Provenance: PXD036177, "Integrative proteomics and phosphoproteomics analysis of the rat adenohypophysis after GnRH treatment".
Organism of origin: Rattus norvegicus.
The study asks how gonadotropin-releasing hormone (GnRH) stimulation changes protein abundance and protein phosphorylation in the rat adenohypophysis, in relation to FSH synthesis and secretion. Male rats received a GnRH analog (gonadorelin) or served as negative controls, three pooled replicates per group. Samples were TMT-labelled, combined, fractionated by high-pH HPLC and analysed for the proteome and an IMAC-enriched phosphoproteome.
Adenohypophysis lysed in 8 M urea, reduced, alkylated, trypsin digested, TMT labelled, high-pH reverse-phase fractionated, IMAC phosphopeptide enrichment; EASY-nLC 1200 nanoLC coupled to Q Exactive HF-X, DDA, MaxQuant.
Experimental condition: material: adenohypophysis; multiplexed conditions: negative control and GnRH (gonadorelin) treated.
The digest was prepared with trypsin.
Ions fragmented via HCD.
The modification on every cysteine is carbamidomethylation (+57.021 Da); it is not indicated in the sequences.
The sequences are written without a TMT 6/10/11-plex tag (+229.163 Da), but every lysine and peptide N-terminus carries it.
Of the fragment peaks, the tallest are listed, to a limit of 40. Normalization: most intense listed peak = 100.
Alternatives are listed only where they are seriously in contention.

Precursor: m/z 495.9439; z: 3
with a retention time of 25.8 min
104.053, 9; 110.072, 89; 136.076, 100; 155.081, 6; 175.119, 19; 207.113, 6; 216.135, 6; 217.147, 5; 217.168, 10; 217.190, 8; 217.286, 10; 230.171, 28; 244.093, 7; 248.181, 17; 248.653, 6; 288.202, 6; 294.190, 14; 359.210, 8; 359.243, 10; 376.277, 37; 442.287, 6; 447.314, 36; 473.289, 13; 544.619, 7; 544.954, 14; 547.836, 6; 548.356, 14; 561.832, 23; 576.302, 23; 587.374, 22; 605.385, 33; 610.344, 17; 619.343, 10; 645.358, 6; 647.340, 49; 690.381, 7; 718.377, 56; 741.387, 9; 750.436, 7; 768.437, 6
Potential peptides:
* SAMGAAYGTAK: 99%
Modified residues: only the fixed ones | Molecular formula: C59[13C]8H110N14[15N]2O19S | Explained intensity: 58% | Cleavages seen: 7 of 10 | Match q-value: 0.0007 | Observed mass: 1484.810 Da | Residues whose order the peaks leave open: S1-G4
Peak annotations: 104.053 is imm(M) | 136.076 is imm(Y) | 230.171 is cleaved tag | 294.190 is y4-18^2+ | 376.277 is y1 | 447.314 is y2 | 548.356 is y3 | 576.302 is b4 | 587.374 is y4-18 | 605.385 is y4 | 619.343 is a5 | 647.340 is b5 | 690.381 is a6 | 718.377 is b6 | 750.436 is y5-18